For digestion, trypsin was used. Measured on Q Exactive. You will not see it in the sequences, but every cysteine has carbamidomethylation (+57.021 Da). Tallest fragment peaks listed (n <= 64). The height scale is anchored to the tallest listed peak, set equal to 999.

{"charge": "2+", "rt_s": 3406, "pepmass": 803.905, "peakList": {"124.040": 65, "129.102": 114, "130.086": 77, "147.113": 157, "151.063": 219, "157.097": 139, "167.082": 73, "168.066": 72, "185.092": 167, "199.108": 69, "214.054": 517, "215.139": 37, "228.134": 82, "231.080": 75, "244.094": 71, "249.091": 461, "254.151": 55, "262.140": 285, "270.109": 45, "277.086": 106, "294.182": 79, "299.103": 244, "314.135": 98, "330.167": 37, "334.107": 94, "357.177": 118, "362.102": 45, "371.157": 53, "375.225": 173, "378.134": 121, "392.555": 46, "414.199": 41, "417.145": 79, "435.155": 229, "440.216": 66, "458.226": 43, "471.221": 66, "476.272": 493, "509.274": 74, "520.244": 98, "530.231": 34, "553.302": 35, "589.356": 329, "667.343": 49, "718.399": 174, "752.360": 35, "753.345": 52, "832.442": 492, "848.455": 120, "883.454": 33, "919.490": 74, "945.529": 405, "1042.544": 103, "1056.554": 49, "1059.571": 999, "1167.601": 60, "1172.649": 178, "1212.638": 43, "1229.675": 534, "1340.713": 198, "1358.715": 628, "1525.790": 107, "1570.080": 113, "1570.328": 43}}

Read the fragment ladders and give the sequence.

The precursor m/z of 803.905 at charge 2+ translates to a neutral mass of 1605.795 Da.

Here is the y series, read from the C-terminus and starting from water plus a proton (19.018):
y1 147.113: +128.095 = K
y2 262.140: +115.027 = D
y3 375.225: +113.085 = L/I
y4 476.272: +101.047 = T
y5 589.356: +113.084 = L/I
y6 718.399: +129.043 = E
y7 832.442: +114.043 = N
y8 945.529: +113.087 = L/I
y9 1059.571: +114.042 = N
y10 1172.649: +113.078 = L/I
y11 1229.675: +57.026 = G
y12 1358.715: +129.040 = E
From the last y ion to the whole peptide (MH+): 248.09 = maybe M(+15.99) + T; order not shown

b ladder (N-terminus first), start = proton (1.007):
b2 249.091: +248.084 = maybe M(+15.99) + T; order not shown
b3 378.134: +129.043 = E
b4 435.155: +57.021 = G

Result: (248.084 Da)EGLNLNELTLDK, incomplete where a mass is shown. Any L could be I.

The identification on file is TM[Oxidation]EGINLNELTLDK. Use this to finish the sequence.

248.084: TM[Oxidation], 248.083 by calculation
Peptide mass: 1605.792 Da (calculated).

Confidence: confident
Assigned peaks: {"y9": 1059.571, "y12": 1358.715, "y11": 1229.675, "y4": 476.272, "y7": 832.442, "b2": 249.091, "y8": 945.529, "y5": 589.356, "y2": 262.140, "b4": 435.155, "y12-H2O": 1340.713, "y10": 1172.649, "y6": 718.399, "y3": 375.225, "b2-CH4SO": 185.092, "y1": 147.113, "b3": 378.134, "int(LNE)": 357.177, "y1-H2O": 129.102, "int(M[Oxidation]E)": 277.086, "y9-NH3": 1042.544, "b3-CH4SO": 314.135, "int(M[Oxidation]EG)": 334.107, "int(IN)": 228.134, "b4-H2O": 417.145, "y1-NH3": 130.086, "b2-H2O": 231.080, "int(NE)": 244.094, "int(NLNE)": 471.221, "b4-CH4SO": 371.157, "int(NELT)": 458.226, "y11-NH3": 1212.638, "int(EGIN)": 414.199, "int(LT)": 215.139, "int(TLD)": 330.167, "b5-H2O": 530.231}